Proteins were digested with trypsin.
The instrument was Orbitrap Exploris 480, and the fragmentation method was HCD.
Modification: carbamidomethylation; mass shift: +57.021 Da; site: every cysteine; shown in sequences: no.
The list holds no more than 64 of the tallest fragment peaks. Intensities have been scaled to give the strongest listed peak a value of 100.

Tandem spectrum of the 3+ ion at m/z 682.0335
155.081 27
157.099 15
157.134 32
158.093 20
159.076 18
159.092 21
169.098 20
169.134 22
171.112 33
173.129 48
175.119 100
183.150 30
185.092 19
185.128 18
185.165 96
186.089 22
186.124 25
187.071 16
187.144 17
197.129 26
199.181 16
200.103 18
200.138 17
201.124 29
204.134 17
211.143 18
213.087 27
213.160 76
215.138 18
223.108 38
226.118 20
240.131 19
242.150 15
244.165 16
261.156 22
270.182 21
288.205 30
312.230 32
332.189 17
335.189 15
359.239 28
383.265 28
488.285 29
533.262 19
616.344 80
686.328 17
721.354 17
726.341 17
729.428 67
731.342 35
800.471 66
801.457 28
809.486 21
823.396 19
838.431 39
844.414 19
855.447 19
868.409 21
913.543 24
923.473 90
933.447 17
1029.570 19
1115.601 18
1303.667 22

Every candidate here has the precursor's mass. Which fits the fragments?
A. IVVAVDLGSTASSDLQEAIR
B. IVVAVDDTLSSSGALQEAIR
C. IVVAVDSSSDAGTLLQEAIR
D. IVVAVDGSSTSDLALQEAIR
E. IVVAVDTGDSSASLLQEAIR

Option D, IVVAVDGSSTSDLALQEAIR.

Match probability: 99%
What each peak is: {"175.119": "y1", "185.165": "a2", "616.344": "y5", "213.160": "b2", "729.428": "y6", "800.471": "y7", "312.230": "b3", "288.205": "y2", "488.285": "y4", "359.239": "y3", "383.265": "b4", "913.543": "y8", "1303.667": "y12", "270.182": "VVA internal", "158.093": "y1-NH3", "1115.601": "y10"}